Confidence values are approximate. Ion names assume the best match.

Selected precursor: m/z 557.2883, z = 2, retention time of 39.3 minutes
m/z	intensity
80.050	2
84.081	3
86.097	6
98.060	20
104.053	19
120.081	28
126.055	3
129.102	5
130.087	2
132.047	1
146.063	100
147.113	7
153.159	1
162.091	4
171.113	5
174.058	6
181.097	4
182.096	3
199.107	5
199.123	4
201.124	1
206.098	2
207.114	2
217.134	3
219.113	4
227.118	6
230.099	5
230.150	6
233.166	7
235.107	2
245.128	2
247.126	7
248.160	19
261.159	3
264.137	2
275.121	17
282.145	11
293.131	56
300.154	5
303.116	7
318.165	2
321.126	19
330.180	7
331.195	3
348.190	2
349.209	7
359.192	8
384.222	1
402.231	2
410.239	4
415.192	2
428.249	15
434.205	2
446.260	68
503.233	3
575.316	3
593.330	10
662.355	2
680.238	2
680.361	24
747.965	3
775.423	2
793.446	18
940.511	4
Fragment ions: [(147.113, "y1 +K"), (248.160, "y2 +T"), (349.209, "y3 +T"), (446.260, "y4 +P"), (593.330, "y5 +F"), (680.361, "y6 +S"), (793.446, "y7 +L"), (940.511, "y8 +F"), (174.058, "b1 +(+26)-M(ox)"), (321.126, "b2 +F"), (434.205, "b3 +L"), (129.102, "y1-H2O"), (130.087, "y1-NH3"), (230.150, "y2-H2O"), (331.195, "y3-H2O"), (428.249, "y4-H2O"), (575.316, "y5-H2O"), (662.355, "y6-H2O"), (303.116, "b2-H2O"), (503.233, "b4-H2O"), (146.063, "a1"), (293.131, "a2"), (171.113, "int(PT-CO)"), (181.097, "int(PT-H2O)"), (199.107, "int(PT)"), (201.124, "int(LS)"), (207.114, "int(SF-CO)"), (217.134, "int(FP-CO)"), (233.166, "int(FL-CO)"), (235.107, "int(SF)"), (245.128, "int(FP)"), (261.159, "int(FL)"), (282.145, "int(PTT-H2O)"), (300.154, "int(PTT)"), (330.180, "int(FLS-H2O)"), (348.190, "int(FLS)"), (84.081, "Imm-K-NH3"), (86.097, "Imm-L/I"), (104.053, "Imm-M"), (120.081, "Imm-F")]
First choice: (+26)-M(ox)FLSFPTTK 90%
Theoretical neutral mass: 1112.5576 Da; Matched intensity: 83%; Source protein: Hemoglobin subunit alpha (HBA, P01966); Residues: 33-41; Organism: Bos taurus; Neutral mass: 1112.562 Da; Order taken from the database: none

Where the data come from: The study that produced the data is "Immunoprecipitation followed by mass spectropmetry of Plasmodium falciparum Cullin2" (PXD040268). Organism(s): Plasmodium falciparum 3D7. Conditions of this sample: material: asexual blood-stage parasites (saponin-isolated); genotype: PfCullin-2-cDDHA knock-in (HA-tagged); treatment: bait PfCullin-2-HA; extract: anti-HA immunoprecipitate. Enzyme: trypsin. Tandem mass spectra were obtained on Q Exactive HF by means of HCD fragmentation.